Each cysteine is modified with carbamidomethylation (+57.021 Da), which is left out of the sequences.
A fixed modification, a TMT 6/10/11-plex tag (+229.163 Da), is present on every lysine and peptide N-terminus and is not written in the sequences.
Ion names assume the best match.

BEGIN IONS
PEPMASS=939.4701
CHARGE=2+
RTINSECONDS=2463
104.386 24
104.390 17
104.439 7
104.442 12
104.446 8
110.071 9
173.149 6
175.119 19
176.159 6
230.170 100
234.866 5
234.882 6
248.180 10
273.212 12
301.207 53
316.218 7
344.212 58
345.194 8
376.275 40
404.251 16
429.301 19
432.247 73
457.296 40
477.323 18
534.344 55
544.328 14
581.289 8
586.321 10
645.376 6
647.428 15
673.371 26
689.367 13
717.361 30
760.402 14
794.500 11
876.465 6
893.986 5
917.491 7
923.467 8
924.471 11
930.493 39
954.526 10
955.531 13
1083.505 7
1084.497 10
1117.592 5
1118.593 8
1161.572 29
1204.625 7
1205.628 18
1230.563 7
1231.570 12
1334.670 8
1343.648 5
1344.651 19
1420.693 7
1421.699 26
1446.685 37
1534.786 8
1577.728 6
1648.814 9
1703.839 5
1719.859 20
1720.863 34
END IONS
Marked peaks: 175.119 -> y1, 230.170 -> cleaved tag, 273.212 -> a1, 301.207 -> b1, 404.251 -> a2, 432.247 -> b2, 581.289 -> y9(2+), 586.321 -> b4, 689.367 -> a5, 717.361 -> b5, 1161.572 -> y9, 1446.685 -> y12, 1577.728 -> y13
Ranking:
#1 AMPGMPPQVICYER	highly likely
Modified residues: only the fixed ones
Calculated mass: 1876.9201 Da
Explained intensity: 35%
Observed mass: 1876.926 Da

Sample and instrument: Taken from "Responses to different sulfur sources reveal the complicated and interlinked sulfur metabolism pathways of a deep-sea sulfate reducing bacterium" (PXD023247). Origin (species): Oceanidesulfovibrio marinus. Sample conditions: run type: fraction series; strain: CS1; material: cells. Peptides were generated by digestion with trypsin. The instrument was Q Exactive Plus, and the fragmentation method was HCD.